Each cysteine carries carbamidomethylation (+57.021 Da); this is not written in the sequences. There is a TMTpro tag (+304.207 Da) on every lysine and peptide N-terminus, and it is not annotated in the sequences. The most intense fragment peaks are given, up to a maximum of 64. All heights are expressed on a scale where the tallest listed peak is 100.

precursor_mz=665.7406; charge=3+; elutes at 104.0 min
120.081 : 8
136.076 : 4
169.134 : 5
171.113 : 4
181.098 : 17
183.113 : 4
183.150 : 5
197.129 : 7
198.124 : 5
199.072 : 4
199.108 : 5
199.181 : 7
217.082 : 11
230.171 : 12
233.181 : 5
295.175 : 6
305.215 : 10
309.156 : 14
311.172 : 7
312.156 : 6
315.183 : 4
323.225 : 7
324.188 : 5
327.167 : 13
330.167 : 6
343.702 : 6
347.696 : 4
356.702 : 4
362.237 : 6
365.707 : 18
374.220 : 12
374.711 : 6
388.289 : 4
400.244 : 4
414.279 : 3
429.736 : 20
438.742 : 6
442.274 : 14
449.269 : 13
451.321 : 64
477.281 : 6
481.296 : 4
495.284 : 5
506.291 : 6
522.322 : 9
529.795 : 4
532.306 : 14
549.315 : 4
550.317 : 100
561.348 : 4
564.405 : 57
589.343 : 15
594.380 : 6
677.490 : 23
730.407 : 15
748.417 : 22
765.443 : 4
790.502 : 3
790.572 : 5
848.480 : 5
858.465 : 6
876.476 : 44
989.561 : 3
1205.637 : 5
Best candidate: GSTPTQISEIIIK
Match probability: 0.99
Molecular formula: C77[13C]14H157N17[15N]4O27; Precursor mass error: +4.5 ppm; Explained intensity: 66%; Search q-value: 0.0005; Protein's organism: Rattus norvegicus; Precursor neutral mass: 1994.200 Da
Explained peaks:
171.11: int TP-CO
181.10: int TP-H2O
199.07: int SE-H2O
199.11: int TP
217.08: int SE
305.22: intact tag
309.16: int PTQ-H2O
312.16: int ISE-H2O
327.17: int PTQ
330.17: int ISE
362.24: b1
449.27: b2
451.32: y1
522.32: a3
532.31: b3-H2O
550.32: b3
564.41: y2
677.49: y3
730.41: b5-H2O
748.42: b5
790.57: y4
848.48: a6
858.47: b6-H2O
876.48: b6
989.56: b7
1205.64: b9

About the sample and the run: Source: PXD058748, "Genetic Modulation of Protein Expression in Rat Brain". Material from Rattus norvegicus was analysed. Sample details: material: whole brain. Peptides were generated by digestion with trypsin. Instrument used: Orbitrap Fusion. Fragmentation used: HCD.